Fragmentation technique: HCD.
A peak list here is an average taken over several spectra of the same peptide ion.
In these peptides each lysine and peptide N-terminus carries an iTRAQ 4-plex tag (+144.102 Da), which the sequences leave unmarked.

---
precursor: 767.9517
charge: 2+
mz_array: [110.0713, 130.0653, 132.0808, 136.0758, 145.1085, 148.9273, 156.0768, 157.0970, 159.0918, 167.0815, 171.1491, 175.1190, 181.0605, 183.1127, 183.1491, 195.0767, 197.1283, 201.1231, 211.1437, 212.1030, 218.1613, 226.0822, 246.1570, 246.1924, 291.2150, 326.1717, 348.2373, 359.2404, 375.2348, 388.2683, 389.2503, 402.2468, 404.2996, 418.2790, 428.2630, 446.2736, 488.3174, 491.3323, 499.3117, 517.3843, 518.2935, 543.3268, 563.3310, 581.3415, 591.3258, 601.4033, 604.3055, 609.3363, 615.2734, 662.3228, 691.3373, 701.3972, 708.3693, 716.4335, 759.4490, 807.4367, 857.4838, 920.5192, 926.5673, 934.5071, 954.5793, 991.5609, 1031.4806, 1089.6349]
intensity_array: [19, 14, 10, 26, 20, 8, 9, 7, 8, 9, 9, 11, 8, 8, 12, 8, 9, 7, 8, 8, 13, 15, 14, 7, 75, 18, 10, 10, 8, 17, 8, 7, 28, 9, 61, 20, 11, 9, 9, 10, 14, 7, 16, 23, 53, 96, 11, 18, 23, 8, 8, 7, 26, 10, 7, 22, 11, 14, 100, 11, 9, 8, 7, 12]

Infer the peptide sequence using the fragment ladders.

The precursor, m/z 767.9517 with charge state 2+, has neutral mass 1533.889 Da.

Series: y; read from: C-terminus; start: water plus a proton (19.018):
y1 175.1190: +156.1012 = R
y3 375.2348: +200.1158 = a gap, perhaps L/I + S, or T + V
y4 488.3174: +113.0826 = L/I
y5 601.4033: +113.0859 = L/I
y6 716.4335: +115.0302 = D
y8 926.5673: +210.1338 = a gap, perhaps L/I + P
y9 1089.6349: +163.0676 = Y
Subtracting the last y ion from MH+: 445.26 = residues not identified by this step

b ladder (N-terminus first), start = proton (1.007):
b1 246.1570: +245.1497 = T with the terminal +144.10
b2 359.2404: +113.0834 = L/I
b3 446.2736: +87.0332 = S
b4 609.3363: +163.0627 = Y
b 934.5071: +325.1708 = residues not identified by this step

What the steps support is TLSY{210.1338}DLL{200.1158}R; they leave the rest open. Each L may be isoleucine.

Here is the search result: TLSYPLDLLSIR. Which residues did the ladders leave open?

210.1338: PL, 210.137 by calculation
200.1158: SI, 200.116 by calculation
Its calculated mass is 1533.889 Da, and the precursor gives 1533.889.

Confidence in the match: 99%
Assigned peaks:
136.0758: imm Y
145.1085: whole tag
175.1190: y1
183.1127: LS-H2O internal
183.1491: PL-CO internal
201.1231: LS internal
211.1437: PL internal
218.1613: a1
246.1570: b1
326.1717: PLD internal
359.2404: b2
375.2348: y3
418.2790: a3
428.2630: b3-H2O
446.2736: b3
488.3174: y4
581.3415: a4
591.3258: b4-H2O
601.4033: y5
609.3363: b4
716.4335: y6
926.5673: y8
934.5071: b7
1089.6349: y9